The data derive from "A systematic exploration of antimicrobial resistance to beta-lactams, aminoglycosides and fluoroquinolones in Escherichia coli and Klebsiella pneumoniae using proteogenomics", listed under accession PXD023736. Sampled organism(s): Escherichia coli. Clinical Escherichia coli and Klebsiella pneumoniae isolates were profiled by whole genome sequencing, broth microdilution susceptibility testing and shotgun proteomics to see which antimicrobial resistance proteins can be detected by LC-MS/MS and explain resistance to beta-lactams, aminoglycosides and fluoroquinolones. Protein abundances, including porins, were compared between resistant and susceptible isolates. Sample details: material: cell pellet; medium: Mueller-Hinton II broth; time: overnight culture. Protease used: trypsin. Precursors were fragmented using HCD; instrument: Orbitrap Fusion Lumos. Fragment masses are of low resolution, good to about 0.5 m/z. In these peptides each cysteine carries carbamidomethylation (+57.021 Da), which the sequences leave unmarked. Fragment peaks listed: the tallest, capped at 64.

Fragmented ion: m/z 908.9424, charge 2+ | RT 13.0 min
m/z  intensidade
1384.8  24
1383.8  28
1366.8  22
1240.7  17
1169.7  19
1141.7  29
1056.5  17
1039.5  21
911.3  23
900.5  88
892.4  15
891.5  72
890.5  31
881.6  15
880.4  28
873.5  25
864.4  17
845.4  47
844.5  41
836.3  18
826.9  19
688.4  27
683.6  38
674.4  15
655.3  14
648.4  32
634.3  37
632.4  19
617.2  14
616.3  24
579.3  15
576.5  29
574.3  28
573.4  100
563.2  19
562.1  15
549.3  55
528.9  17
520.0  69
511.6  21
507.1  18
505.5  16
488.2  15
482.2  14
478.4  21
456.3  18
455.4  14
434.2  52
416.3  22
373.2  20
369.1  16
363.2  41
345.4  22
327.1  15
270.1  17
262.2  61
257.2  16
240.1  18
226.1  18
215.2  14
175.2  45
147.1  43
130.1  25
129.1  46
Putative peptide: QQSNDRAQQIVDATDK - confident
Theoretical neutral mass: 1815.8711 Da; Intensity explained: 40%; Bond coverage: 10 of 15; Order not fixed by the main ion series: S3-D5, R6-Q9
Identified fragments: 573.4 b(5) | 262.2 y(2) | 549.3 y(5) | 434.2 y(4) | 845.4 y(15)++ | 129.1 y(1)-H2O | 147.1 y(1) | 363.2 y(3) | 648.4 y(6) | 574.3 b(5) isotope | 1383.8 b(12) | 1384.8 b(12) isotope | 416.3 y(4)-H2O | 1039.5 b(9)-NH3 | 1169.7 b(10) | 240.1 b(2)-NH3 | 1240.7 a(11) | 1056.5 b(9) | 528.9 b(9)++ | 257.2 b(2) | 327.1 b(3)-NH3